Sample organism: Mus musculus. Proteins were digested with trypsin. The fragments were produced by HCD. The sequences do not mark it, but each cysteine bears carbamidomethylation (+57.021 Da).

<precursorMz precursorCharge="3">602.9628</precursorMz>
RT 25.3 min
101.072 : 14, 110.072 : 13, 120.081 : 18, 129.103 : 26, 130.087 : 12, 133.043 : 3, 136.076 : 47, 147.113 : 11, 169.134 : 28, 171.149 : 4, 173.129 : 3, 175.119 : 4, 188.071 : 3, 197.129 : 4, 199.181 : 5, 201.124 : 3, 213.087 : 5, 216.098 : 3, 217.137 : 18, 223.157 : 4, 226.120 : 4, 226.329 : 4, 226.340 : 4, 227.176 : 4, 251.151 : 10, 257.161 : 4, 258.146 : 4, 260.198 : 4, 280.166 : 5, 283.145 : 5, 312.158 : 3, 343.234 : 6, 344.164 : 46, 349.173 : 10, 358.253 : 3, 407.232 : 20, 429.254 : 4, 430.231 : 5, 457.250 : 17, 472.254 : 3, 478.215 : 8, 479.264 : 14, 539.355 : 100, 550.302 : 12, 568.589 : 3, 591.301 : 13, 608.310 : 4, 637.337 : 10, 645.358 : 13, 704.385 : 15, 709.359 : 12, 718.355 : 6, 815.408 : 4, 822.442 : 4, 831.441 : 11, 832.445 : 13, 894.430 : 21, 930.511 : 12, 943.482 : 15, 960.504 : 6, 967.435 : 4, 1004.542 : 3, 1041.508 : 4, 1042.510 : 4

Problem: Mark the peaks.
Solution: {"110.072": "H immonium", "129.103": "y1-H2O", "130.087": "y1-NH3", "133.043": "C(cam) immonium", "147.113": "y1", "223.157": "a2", "251.151": "b2", "260.198": "y2", "479.264": "b4", "550.302": "b5", "608.310": "y5", "637.337": "b6", "645.358": "y6-CH4SO", "709.359": "y6", "822.442": "y7", "967.435": "b9-H2O"}

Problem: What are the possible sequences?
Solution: HLDLASCTSITNM(+15.99)SLK
Reliability: 99%

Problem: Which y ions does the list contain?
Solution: y1, y2, y5, y6 and y7.

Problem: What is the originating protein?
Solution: F-box/LRR-repeat protein 20 (Fbxl20, Q9CZV8), residues 147 to 162.

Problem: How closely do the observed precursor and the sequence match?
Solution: m/z (calc) = 602.9623; error = +0.8 ppm.